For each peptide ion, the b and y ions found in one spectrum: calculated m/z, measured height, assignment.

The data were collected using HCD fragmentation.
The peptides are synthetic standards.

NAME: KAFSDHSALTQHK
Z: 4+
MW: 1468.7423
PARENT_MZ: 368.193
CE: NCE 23
Mass,int,ion
142.589,7,y2++
147.113,15,y1
200.139,4,b2
206.619,4,y3++
257.143,13,y4++
284.172,32,y2
307.835,42,y8+++
313.685,11,y5++
343.666,19,b6++
347.208,3,b3
349.203,12,y6++
353.514,2,b10+++
375.188,6,y10+++
387.182,16,b7++
392.719,48,y7++
412.230,22,y3
422.701,51,b8++
424.211,54,y11+++
434.240,2,b4
441.886,31,b12+++
447.890,81,y12+++
461.249,20,y8++
479.243,33,b9++
513.278,41,y4
518.762,10,y9++
529.767,11,b10++
549.267,18,b5
562.278,100,y10++
593.796,2,b11++
626.362,9,y5
635.812,28,y11++
697.399,3,y6
784.431,4,y7
844.395,3,b8
//

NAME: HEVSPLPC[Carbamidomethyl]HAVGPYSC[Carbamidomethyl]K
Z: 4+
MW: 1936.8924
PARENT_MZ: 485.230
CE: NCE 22
Mass,int,ion
147.113,1,y1
227.108,1,b4++
267.109,1,b2
275.635,22,b5++
307.143,1,y2
327.649,4,y5++
332.177,2,b6++
356.160,2,y6++
366.177,1,b3
394.175,2,y3
425.858,8,y11+++
453.209,26,b4
461.228,1,b13+++
495.904,2,y13+++
509.742,3,y9++
529.248,1,b9++
550.262,5,b5
557.239,2,y4
564.766,1,b10++
589.758,3,y10++
614.301,2,b11++
638.284,100,y11++
642.811,4,b12++
654.292,2,y5
663.346,4,b6
694.826,2,y12++
711.313,5,y6
743.352,1,y13++
810.381,2,y7
881.419,2,y8
1018.477,2,y9
//

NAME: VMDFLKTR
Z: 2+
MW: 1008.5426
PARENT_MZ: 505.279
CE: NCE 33
Mass,int,ion
175.119,12,y1
231.116,13,b2
259.176,1,y4++
276.167,9,y2
332.711,13,y5++
346.143,15,b3
390.224,21,y6++
404.262,22,y3
455.744,42,y7++
493.212,2,b4
517.346,26,y4
606.296,1,b5
664.414,37,y5
779.441,100,y6
835.438,1,b7
910.482,29,y7
//

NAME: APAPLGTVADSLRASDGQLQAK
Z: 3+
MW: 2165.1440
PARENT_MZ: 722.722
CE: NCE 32
Mass,int,ion
147.113,10,y1
169.097,94,b2
218.150,15,y2
240.134,37,b3
337.187,4,b4
346.208,8,y3
450.271,8,b5
459.293,7,y4
507.293,2,b6
537.289,1,y10++
608.340,1,b7
637.347,33,y12++
644.373,20,y6
694.860,5,y13++
730.379,20,y14++
759.400,2,y7
761.897,2,b16++
778.446,1,b9
779.913,19,y15++
790.407,1,b17++
830.437,17,y16++
846.432,4,y8
854.437,3,b18++
858.947,100,y17++
893.473,2,b10
910.979,1,b19++
915.489,41,y18++
917.469,4,y9
964.016,94,y19++
999.534,40,y20++
1010.527,1,b21++
1048.061,3,y21++
1273.686,4,y12
1388.713,2,y13
1459.750,3,y14
1558.818,1,y15
//

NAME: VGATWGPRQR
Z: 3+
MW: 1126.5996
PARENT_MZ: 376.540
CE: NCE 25
Mass,int,ion
157.097,4,b2
175.119,3,y1
228.134,1,b3
278.669,1,y4++
303.178,1,y2
307.180,1,y5++
400.220,2,y6++
413.222,1,b8++
450.744,8,y7++
477.251,1,b9++
486.262,18,y8++
514.773,100,y9++
556.331,1,y4
613.353,1,y5
799.432,1,y6
//

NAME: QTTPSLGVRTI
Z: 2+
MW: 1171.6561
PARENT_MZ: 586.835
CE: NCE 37
Mass,int,ion
132.102,3,y1
230.114,11,b2
233.150,3,y2
331.161,4,b3
389.251,6,y3
421.758,10,y8++
488.319,3,y4
521.288,3,b10++
545.341,38,y5
658.425,23,y6
745.457,35,y7
842.509,100,y8
943.557,27,y9
1044.605,7,y10
//

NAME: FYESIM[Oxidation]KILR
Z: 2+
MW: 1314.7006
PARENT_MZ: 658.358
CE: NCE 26
Mass,int,ion
175.119,22,y1
288.203,17,y2
311.139,60,b2
401.287,13,y3
438.770,24,y7++
440.182,22,b3
503.292,57,y8++
527.214,10,b4
529.382,18,y4
584.823,67,y9++
676.417,42,y5
787.333,2,b6
789.502,20,y6
876.534,72,y7
915.428,2,b7
1005.576,100,y8
1028.512,8,b8
1141.596,9,b9
1168.639,7,y9
//